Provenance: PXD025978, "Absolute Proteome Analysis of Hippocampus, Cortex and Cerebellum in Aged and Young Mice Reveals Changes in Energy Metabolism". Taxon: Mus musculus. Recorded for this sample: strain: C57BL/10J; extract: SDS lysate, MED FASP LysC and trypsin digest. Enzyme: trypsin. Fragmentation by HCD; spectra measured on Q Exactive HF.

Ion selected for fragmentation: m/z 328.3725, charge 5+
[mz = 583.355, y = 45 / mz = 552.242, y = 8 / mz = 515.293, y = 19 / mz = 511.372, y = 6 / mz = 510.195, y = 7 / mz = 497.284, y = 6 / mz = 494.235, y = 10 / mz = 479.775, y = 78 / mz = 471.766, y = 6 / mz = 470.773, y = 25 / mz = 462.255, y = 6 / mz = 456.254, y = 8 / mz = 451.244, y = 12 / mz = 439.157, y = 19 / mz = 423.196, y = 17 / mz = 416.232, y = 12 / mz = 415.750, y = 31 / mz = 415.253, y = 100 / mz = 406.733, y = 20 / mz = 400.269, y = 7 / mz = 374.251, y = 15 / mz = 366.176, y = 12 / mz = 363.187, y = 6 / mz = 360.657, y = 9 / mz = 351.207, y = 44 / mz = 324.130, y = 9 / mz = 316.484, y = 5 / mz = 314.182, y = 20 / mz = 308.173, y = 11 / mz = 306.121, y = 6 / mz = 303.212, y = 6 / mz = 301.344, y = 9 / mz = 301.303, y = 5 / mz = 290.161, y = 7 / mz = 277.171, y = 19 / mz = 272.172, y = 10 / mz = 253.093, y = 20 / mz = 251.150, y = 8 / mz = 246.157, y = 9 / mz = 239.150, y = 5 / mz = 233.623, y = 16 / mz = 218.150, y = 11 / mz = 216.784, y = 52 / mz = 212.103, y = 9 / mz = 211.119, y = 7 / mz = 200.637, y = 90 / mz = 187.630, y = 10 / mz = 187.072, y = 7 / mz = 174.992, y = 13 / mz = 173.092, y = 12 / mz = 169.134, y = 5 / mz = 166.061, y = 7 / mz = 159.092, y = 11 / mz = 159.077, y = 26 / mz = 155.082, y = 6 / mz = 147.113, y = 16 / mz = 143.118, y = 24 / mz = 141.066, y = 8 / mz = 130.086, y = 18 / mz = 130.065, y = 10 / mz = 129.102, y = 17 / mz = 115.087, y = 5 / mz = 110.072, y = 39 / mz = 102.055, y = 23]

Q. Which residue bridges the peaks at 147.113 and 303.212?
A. The difference is 156.099, which corresponds to arginine (R), residue mass 156.101.

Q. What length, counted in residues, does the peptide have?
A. 15 residues long.

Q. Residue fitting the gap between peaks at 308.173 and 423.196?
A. The spacing of 115.023 matches aspartate (D), whose residue mass is 115.027.

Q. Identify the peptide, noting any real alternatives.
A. GIHDADAEARVEARK
Estimated confidence: 0.99

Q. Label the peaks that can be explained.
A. Imm-E = 102.055, Imm-H = 110.072, y(1)-18 = 129.102, y(1)-17 = 130.086, a(2) = 143.118, y(1) = 147.113, y(3)^2 = 187.630, b(4)^2 = 212.103, y(7)^3 = 277.171, b(3)-18 = 290.161, y(2) = 303.212, b(3) = 308.173, internal HDA = 324.130, internal IHD = 366.176, y(3) = 374.251, y(7)^2 = 415.253, b(4) = 423.196, internal HDAD = 439.157, internal EARV = 456.254, y(8)-18^2 = 470.773, y(8)^2 = 479.775, b(5) = 494.235, y(9)^2 = 515.293

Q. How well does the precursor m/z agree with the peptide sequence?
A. Expected m/z 328.3729; deviation -1.2 ppm.

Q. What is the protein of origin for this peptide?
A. CLIP-associating protein 2 (Clasp2, Q8BRT1), residues 268 to 282.